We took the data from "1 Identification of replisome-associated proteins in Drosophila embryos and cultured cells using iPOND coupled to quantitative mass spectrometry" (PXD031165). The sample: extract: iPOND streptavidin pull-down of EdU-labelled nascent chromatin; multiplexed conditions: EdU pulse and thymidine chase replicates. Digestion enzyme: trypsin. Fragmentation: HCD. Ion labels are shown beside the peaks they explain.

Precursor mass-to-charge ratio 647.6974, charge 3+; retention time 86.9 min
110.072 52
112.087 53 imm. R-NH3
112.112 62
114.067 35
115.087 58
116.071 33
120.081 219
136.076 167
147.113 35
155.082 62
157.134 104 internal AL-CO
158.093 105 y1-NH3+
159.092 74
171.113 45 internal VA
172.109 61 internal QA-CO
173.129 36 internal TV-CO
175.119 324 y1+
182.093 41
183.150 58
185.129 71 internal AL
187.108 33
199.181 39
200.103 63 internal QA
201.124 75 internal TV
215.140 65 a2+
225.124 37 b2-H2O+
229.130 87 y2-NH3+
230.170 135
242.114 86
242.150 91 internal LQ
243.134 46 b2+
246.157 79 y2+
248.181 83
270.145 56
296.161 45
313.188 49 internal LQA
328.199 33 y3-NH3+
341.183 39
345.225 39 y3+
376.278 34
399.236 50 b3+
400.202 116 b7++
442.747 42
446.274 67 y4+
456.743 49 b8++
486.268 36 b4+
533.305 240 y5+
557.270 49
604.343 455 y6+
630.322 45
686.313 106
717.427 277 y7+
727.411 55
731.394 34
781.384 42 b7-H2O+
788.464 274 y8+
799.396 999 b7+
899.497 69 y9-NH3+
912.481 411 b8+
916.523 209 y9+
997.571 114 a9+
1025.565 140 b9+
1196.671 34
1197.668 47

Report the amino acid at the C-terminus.
R, arginine.

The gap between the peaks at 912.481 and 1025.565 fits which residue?
The separation is 113.084, consistent with leucine or isoleucine (L/I) at residue mass 113.084.

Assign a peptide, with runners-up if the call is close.
IERSPTDLLQALASTVAR
P(correct): 0.99

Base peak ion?
That's b7+ at m/z 799.396, in other words the first 7 residues (IERSPTD), charge 1+.

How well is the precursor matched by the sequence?
The calculated m/z equals 647.6970; accordingly, the error equals +0.7 ppm.

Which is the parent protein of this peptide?
Small ribosomal subunit protein mS39 (Ptcd3, A1Z9A8), residues 43 to 60.

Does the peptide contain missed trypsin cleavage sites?
Cleavage was missed after R3, for a total of 1.